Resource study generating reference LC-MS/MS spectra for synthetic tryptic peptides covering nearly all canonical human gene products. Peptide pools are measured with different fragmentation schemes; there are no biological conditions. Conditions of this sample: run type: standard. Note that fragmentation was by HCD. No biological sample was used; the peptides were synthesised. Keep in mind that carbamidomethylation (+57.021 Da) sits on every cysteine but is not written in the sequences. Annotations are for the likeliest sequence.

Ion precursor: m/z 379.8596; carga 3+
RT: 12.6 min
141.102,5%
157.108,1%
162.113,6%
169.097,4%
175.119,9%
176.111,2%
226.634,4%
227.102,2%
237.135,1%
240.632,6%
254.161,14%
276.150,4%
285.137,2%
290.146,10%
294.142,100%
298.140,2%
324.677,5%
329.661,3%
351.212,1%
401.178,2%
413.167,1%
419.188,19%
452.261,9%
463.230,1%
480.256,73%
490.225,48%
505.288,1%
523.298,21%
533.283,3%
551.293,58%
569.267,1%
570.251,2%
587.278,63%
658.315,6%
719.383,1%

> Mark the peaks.
- 175.119: y1+
- 290.146: y2+
- 419.188: y3+
- 490.225: y4+
- 587.278: y5+
- 294.142: y5++
- 658.315: y6+
- 329.661: y6++
- 254.161: b2+
- 351.212: b3+
- 176.111: b3++
- 480.256: b4+
- 240.632: b4++
- 551.293: b5+
- 276.150: b5++
- 324.677: b6++
- 719.383: b7+
- 157.108: y1-H2O+
- 401.178: y3-H2O+
- 569.267: y5-H2O+
- 570.251: y5-NH3+
- 285.137: y5-H2O++
- 237.135: b2-NH3+
- 463.230: b4-NH3+
- 533.283: b5-H2O+
- 452.261: a4+
- 523.298: a5+
- 141.102: internal AP-CO
- 169.097: internal AP
- 227.102: internal PE
- 298.140: internal PEA
- 413.167: internal PAED

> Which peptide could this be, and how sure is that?
RPPEAPAEDR [99%]

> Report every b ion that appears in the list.
b2, b3, b4, b5, b6 and b7.

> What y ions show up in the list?
y1, y2, y3, y4, y5 and y6.

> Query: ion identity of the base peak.
m/z 294.142: y5++, the last 5 residues (PAEDR), charge 2+.